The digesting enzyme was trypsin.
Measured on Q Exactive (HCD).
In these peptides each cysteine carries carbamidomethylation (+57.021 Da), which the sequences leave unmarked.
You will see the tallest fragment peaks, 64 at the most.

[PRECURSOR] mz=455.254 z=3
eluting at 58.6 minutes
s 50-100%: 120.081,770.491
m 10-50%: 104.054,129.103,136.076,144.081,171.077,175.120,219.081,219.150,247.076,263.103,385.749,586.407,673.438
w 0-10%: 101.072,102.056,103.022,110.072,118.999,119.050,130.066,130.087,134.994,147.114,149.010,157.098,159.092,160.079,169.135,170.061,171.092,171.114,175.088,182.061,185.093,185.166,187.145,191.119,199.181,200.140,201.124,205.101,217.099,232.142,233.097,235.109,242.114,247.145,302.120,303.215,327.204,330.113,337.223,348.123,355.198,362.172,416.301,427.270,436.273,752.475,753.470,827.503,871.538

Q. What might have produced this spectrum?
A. VFDMTPSGIIKR
Confidence: firm

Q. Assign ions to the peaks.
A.
- y1 +R, 175.120
- y2 +K, 303.215
- y3 +I, 416.301
- y5 +GI, 586.407
- y6 +S, 673.438
- y6++, 337.223
- y7 +P, 770.491
- y7++, 385.749
- y8 +T, 871.538
- y8++, 436.273
- b2 +VF, 247.145
- b3 +D, 362.172
- y3-NH3++, 200.140
- y7-H2O, 752.475
- y7-NH3, 753.470
- y8-H2O++, 427.270
- a2, 219.150
- internal-PS-CO, 157.098
- internal-GI, 171.114
- internal-PS, 185.093
- internal-MT-CO, 205.101
- internal-DM-CO, 219.081
- internal-MT, 233.097
- internal-FD-CO, 235.109
- internal-PSG, 242.114
- internal-DM, 247.076
- internal-FD, 263.103
- internal-DMT-H2O, 330.113
- internal-DMT, 348.123
- internal-PSGI, 355.198
- M immonium, 104.054
- F immonium, 120.081

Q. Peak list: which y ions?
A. y1, y2, y3, y5, y6, y7 and y8.

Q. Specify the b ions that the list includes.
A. b2 and b3.